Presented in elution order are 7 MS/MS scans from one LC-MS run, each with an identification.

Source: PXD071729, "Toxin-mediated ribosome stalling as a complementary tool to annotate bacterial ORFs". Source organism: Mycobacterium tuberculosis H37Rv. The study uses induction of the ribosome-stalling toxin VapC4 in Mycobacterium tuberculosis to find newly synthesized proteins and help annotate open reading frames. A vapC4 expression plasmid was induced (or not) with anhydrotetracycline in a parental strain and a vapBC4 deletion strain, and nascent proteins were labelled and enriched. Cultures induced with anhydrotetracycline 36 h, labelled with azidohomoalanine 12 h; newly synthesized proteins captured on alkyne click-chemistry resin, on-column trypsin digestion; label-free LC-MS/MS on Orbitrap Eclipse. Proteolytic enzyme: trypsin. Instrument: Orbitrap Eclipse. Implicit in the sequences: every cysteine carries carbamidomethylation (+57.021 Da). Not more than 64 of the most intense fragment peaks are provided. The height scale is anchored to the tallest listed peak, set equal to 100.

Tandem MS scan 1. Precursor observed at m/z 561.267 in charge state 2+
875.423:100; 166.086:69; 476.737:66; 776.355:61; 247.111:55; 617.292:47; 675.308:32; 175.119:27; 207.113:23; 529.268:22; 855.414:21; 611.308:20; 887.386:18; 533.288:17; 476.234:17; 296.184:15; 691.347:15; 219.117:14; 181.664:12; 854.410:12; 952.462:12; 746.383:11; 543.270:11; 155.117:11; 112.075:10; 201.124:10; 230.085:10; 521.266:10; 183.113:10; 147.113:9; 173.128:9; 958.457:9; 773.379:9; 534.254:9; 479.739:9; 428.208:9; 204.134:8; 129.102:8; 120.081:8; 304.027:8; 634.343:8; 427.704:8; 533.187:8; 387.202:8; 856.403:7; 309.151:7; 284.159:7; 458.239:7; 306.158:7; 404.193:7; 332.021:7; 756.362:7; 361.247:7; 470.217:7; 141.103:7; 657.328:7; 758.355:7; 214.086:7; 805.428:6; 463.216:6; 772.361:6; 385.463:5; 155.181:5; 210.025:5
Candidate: VM(+15.99)VTDGVNDR 99%
Species: Mycobacterium tuberculosis
Order taken from the database: V1-M2, D5-V7, N8-D9
Labelled peaks:
ion	m/z
y1	175.119
b2-CH4SO	183.113
a2	219.117
b2	247.111
y3	404.193
precursor-CH4SO++	529.268
y6	675.308
y7	776.355
y8	875.423
y9-CH4SO	958.457

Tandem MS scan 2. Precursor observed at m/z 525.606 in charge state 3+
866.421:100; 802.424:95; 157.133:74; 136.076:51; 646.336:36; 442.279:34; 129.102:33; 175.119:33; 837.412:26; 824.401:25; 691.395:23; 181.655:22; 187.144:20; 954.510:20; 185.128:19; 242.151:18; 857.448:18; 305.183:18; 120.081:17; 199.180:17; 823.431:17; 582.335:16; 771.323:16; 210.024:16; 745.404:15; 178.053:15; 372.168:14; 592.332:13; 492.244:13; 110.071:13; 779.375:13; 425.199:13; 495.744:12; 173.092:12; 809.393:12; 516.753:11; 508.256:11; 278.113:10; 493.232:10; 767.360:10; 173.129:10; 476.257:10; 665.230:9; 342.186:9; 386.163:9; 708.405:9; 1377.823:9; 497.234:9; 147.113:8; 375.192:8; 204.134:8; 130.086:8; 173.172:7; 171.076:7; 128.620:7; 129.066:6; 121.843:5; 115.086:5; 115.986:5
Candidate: YSHVM(+15.99)HLVSTVTGK 90%
Species: Mycobacterium tuberculosis
Order taken from the database: Y1-H6, S9-V11
Labelled peaks:
ion	m/z
Imm-H	110.071
y1-H2O	129.102
y1-NH3	130.086
Imm-Y	136.076
y1	147.113
y2	204.134
y3	305.183
b6++	386.163
b8++	492.244
y6	592.332
y7	691.395
b6	771.323

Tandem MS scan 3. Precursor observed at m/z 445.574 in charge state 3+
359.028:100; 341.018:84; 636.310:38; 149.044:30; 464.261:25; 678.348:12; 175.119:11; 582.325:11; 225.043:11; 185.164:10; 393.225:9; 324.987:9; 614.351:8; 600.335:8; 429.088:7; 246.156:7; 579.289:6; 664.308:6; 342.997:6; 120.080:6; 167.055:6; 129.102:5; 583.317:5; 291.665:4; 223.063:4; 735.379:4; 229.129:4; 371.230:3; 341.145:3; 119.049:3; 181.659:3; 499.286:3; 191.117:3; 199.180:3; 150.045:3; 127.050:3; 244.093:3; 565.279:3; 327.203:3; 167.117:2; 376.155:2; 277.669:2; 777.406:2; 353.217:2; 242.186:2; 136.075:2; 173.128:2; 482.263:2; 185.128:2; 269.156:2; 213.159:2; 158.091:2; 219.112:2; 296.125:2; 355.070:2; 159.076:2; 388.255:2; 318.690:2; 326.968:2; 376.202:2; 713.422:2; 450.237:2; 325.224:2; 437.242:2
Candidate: KLEQTVGDAFAR 99%
Species: Mycobacterium tuberculosis
Order taken from the database: K1-L2
Labelled peaks:
ion	m/z
Imm-F	120.080
y1-NH3	158.091
y1	175.119
y2-NH3	229.129
b2	242.186
internal GDA	244.093
y2	246.156
b5-H2O++	291.665
b3-H2O	353.217
b3	371.230
y3-NH3	376.202
y3	393.225
y4	464.261
b4-NH3	482.263
b4	499.286
y5	579.289
b5-H2O	582.325
b5	600.335
y6	636.310
y7	735.379

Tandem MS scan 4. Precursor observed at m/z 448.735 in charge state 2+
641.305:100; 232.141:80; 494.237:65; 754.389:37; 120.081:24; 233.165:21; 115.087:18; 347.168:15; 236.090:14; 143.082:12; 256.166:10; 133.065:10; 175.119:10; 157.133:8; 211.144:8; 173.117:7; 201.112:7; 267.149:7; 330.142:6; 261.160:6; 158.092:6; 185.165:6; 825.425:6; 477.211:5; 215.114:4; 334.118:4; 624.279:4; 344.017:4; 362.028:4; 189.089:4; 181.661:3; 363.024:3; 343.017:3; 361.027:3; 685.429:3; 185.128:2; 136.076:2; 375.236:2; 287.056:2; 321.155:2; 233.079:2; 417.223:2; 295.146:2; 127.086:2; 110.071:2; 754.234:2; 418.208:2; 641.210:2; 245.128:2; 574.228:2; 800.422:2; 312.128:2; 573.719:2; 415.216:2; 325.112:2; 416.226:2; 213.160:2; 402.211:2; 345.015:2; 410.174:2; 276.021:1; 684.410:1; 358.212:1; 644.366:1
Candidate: AALFFDGR 99%
Species: Mycobacterium tuberculosis
Order taken from the database: none
Labelled peaks:
ion	m/z
a2	115.087
Imm-F	120.081
b2	143.082
internal AL-CO	157.133
y1-NH3	158.092
y1	175.119
internal AL	185.128
y2-NH3	215.114
y2	232.141
internal LF-CO	233.165
b3	256.166
internal LF	261.160
internal FF-CO	267.149
internal FF	295.146
y5++	321.155
y3-NH3	330.142
y3	347.168
internal FFD	410.174
y4-NH3	477.211
y4	494.237
y5-NH3	624.279
y5	641.305
y6	754.389
y7	825.425

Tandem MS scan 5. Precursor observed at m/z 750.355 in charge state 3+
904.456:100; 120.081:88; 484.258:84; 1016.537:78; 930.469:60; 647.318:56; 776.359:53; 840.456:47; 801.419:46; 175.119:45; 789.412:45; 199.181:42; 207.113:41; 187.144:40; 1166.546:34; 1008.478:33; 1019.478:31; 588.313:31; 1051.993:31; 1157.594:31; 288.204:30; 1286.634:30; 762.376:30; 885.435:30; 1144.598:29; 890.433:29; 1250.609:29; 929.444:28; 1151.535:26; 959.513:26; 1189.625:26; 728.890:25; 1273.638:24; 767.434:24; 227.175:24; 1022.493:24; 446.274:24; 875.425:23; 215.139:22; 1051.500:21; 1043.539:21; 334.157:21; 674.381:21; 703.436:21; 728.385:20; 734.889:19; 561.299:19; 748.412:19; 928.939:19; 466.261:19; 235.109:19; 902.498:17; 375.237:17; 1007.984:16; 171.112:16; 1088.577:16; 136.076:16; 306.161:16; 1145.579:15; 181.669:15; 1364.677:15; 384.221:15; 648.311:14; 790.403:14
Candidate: FSGTSPDGHLVEFVEYPPDR 99%
Species: Mycobacterium tuberculosis
Order taken from the database: G3-T4, P6-L10, P17-D19
Labelled peaks:
ion	m/z
Imm-F	120.081
Imm-Y	136.076
y1	175.119
a2	207.113
b2	235.109
y4	484.258
y5	647.318
y6	776.359
y7	875.425
y15++	885.435
y16++	928.939
y16++ 13C	929.444
y18++	1007.984
y18++ 13C	1008.478
y8	1022.493
y19++	1051.500
y19++ 13C	1051.993
y9	1151.535
y10	1250.609
Probable second peptide in the scan: LLEQGGLDLDASLR, 2+, precursor 750.41. Ions: b2 227.175, y2 288.204, y3 375.237, y4 446.274, y5 561.299, y6 674.381, y7 789.412, y8 902.498, y9 959.513, y10 1016.537, y11 1144.598, y12 1273.638

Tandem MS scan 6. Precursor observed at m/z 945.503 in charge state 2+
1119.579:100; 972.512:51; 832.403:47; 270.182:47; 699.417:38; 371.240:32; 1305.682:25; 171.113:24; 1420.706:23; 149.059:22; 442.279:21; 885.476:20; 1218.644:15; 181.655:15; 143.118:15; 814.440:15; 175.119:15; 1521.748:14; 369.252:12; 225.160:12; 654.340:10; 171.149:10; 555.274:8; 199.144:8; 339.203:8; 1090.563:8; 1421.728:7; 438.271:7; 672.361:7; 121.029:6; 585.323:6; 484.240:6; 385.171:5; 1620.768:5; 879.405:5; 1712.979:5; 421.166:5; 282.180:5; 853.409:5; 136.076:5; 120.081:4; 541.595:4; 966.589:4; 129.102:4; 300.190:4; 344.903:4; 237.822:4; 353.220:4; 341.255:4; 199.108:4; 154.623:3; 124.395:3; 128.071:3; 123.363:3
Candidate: AVVVTDSVFSADGSLAPVR 99%
Species: Mycobacterium tuberculosis
Order taken from the database: A1-V2, G13-L15, P17-V18
Labelled peaks:
ion	m/z
Imm-F	120.081
a2	143.118
b2	171.113
internal VV-CO	171.149
y1	175.119
internal VV	199.144
b3	270.182
internal LAP	282.180
internal VVT	300.190
a4	341.255
b4	369.252
y3	371.240
y4	442.279
b6	585.323
b7-H2O	654.340
b7	672.361
y7	699.417
y8	814.440
y9	885.476
y10	972.512
y11	1119.579
y12	1218.644
y13	1305.682
y14	1420.706
y15	1521.748

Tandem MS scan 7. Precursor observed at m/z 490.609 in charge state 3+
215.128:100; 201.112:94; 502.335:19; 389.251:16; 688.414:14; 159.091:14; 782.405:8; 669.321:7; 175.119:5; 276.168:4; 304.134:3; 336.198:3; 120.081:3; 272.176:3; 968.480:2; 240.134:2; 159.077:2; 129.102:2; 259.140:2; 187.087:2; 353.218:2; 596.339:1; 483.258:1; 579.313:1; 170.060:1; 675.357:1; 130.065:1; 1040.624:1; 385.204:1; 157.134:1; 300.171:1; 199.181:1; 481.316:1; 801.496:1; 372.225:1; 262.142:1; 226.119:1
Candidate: DADKPAALWILTR 99%
Species: Mycobacterium tuberculosis
Order taken from the database: D1-K4, P5-A7
Labelled peaks:
ion	m/z
a2	159.077
Imm-W	159.091
y1	175.119
internal PAA	240.134
y2-NH3	259.140
y2	276.168
y5-NH3++	336.198
internal PAAL	353.218
y3-NH3	372.225
y3	389.251
y4	502.335
b7	669.321
y5	688.414
b8	782.405
y6	801.496
b9	968.480
y9	1040.624